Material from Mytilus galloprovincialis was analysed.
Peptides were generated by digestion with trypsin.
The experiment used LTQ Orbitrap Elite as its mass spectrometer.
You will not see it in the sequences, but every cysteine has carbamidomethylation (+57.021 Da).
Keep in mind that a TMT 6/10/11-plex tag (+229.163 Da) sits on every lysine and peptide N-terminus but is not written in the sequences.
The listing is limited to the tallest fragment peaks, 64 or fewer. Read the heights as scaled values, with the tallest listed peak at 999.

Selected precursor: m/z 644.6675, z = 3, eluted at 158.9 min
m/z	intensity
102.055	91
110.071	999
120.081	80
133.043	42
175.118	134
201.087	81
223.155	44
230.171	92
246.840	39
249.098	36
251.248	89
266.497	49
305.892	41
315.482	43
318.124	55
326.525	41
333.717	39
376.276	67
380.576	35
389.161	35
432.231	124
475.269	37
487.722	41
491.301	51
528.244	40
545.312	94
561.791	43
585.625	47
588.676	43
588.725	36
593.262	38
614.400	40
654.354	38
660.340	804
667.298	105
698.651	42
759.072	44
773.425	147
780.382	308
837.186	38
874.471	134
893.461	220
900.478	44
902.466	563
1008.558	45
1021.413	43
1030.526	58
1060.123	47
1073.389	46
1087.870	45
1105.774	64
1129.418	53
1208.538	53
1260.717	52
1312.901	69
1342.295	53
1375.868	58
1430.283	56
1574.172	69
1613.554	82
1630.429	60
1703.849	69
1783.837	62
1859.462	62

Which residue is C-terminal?
Residue: arginine (R).

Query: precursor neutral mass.
Using (m/z − 1.00728) × 3, the mass is 1930.981 Da.

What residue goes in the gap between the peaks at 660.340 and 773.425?
That is a gap of 113.085, so it matches leucine or isoleucine (L/I) (residue mass 113.084).

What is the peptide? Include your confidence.
SDLDLEHLLFNACR
Assignment confidence: 0.99

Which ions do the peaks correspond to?
imm. H (110.071) | b4 (660.340) | b6 (902.466) | y6 (780.382) | y7 (893.461) | b5 (773.425) | y1 (175.118) | a6 (874.471) | b2 (432.231) | y5 (667.298) | b3 (545.312) | whole tag (230.171) | imm. E (102.055) | imm. F (120.081) | y8 (1030.526) | y2-NH3 (318.124) | imm. C(cam) (133.043) | y3-NH3 (389.161)

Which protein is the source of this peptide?
Uncharacterized protein (AM593_01734, A0A3L5TVL3), residues 95 to 108 (not unique: other genes encoding it, 1).

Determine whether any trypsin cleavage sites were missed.
No site was missed.

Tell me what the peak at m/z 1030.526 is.
m/z 1030.526, ion y8, the last 8 residues (HLLFNACR), charge 1+.